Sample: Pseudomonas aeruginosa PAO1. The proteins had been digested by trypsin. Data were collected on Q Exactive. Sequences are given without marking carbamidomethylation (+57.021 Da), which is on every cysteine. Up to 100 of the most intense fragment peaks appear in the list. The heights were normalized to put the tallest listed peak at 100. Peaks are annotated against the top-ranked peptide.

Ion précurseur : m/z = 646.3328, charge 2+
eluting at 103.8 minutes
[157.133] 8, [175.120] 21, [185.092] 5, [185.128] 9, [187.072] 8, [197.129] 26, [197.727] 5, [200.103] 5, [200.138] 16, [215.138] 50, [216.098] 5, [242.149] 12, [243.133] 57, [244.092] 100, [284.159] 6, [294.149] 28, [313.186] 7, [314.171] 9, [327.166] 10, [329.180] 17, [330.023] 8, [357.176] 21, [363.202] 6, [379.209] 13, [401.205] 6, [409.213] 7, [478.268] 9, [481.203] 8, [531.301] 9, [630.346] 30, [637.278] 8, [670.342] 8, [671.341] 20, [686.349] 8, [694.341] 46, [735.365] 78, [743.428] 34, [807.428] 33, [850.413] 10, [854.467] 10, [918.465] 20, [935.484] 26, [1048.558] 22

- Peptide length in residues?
  Its length is 12 residues.

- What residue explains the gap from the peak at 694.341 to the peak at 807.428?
  Peak-to-peak difference 113.087; matches leucine or isoleucine (L/I), residue mass 113.084.

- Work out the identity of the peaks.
  216.10 → a3
244.09 → b3
294.15 → y2
329.18 → a4
357.18 → b4
401.21 → int ITDA
478.27 → y4
630.35 → y6-CH4SO
694.34 → y6
743.43 → y7-CH4SO
807.43 → y7
918.47 → y8-NH3
935.48 → y8

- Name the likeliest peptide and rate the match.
  GGEIQITDALM(+15.99)K
Match probability: 0.99

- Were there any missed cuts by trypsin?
  Zero missed sites.

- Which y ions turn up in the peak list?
  y2, y4, y6, y7 and y8.

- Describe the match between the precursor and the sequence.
  The calculated m/z equals 646.3318; accordingly, the error equals +1.6 ppm.

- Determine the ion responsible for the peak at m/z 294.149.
  At m/z 294.149: y2, corresponding to the last 2 residues (MK), charge 1+.